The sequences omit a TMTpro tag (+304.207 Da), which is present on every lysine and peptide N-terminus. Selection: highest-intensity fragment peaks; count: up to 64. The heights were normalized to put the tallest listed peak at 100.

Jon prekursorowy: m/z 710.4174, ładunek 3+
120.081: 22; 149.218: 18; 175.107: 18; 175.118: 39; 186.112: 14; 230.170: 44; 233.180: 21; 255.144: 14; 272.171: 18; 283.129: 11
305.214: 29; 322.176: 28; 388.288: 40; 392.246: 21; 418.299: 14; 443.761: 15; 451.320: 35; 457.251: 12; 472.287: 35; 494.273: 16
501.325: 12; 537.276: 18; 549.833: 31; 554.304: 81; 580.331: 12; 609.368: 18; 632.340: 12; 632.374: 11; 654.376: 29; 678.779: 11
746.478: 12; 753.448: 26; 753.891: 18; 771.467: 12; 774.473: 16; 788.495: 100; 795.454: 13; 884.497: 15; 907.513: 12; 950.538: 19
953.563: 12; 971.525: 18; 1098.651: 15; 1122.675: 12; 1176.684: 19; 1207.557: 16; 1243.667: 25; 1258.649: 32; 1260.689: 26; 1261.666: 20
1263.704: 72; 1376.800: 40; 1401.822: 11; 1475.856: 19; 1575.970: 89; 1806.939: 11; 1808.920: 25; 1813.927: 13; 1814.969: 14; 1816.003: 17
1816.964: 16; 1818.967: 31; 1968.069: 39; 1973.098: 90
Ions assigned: 175.12 y1 +R, 457.25 y4 +PGQ, 554.30 y5 +P, 1176.68 y7 +W[+3.9949]K, 1263.70 y8 +S, 1376.80 y9 +L, 1475.86 y10 +V, 392.25 b1 +S, 654.38 b3 +YV, 753.45 b4 +V, 953.56 b6 +LS, 537.28 y5-NH3, 580.33 y7-NH3(2+), 305.21 whole tag
Likeliest peptide: SYVVLSW[+3.9949]KPPGQR (fairly confident)
Modified residues: oxidation to kynurenine on W7
Precursor mass error: +0.6 ppm
Share of listed intensity explained: 26%
From protein: Myomesin-1 (Myom1, Q62234)
Residues: 632-644
Organism: Mus musculus
Observed mass: 2128.230 Da
Stretches of unproven order: Y2-V3, W7-K8, P10-Q12

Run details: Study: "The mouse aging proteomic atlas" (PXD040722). The biological material was derived from Mus musculus. Sample conditions: strain: C57BL/6J; genotype: wild type; mixed in run: ages 6, 15, 24 and 30 months. Protease for the digest: trypsin. The mass spectrometer used for acquisition was Orbitrap Fusion Lumos.